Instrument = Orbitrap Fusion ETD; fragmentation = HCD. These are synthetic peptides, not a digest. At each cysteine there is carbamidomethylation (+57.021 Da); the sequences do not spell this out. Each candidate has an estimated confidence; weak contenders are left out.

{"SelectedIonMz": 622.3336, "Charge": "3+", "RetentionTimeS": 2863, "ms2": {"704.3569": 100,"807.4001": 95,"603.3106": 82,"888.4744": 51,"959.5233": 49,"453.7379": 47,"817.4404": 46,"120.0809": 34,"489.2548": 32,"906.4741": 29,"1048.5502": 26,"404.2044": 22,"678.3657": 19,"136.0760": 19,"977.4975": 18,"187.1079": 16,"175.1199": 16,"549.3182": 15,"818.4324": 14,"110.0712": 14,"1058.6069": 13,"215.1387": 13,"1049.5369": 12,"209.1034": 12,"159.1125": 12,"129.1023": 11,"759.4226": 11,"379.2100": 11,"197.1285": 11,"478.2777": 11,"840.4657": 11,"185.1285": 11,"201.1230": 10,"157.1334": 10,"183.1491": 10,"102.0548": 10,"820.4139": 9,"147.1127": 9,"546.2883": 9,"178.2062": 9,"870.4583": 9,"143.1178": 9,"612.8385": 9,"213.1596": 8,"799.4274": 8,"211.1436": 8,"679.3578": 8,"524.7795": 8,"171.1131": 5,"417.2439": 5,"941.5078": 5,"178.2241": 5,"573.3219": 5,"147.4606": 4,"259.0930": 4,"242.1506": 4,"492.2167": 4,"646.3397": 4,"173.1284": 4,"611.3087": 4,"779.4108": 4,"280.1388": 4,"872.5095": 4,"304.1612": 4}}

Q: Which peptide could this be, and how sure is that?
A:
1. AHAVVAEEVAALTGELER 99%

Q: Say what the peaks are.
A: y6+ at 704.3569, b8+ at 807.4001, y5+ at 603.3106, y8+ at 888.4744, y9+ at 959.5233, b9++ at 453.7379, y7+ at 817.4404, b10++ at 489.2548, b9+ at 906.4741, b11+ at 1048.5502, b8++ at 404.2044, b7+ at 678.3657, b10+ at 977.4975, y1+ at 175.1199, b6+ at 549.3182, y7+ M+1 at 818.4324, H immonium at 110.0712, y10+ at 1058.6069, int. LT at 215.1387, b11+ M+1 at 1049.5369, b2+ at 209.1034, b4+ at 379.2100, int. LT-H2O at 197.1285, b5+ at 478.2777, int. AL at 185.1285, int. AL-CO at 157.1334, E immonium at 102.0548, y16-NH3++ at 820.4139, y4+ at 546.2883, y8-H2O+ at 870.4583, int. AV-CO at 143.1178, y7-H2O+ at 799.4274, b7+ M+1 at 679.3578, b11++ at 524.7795, int. AV at 171.1131, y3+ at 417.2439, y9-H2O+ at 941.5078, int. EE at 259.0930, int. VAA at 242.1506, a8+ at 779.4108, b3+ at 280.1388, y2+ at 304.1612

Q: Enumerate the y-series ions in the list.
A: y1, y2, y3, y4, y5, y6, y7, y8, y9 and y10.

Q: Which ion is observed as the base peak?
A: m/z 704.3569 represents y6+, namely the last 6 residues (TGELER), charge 1+.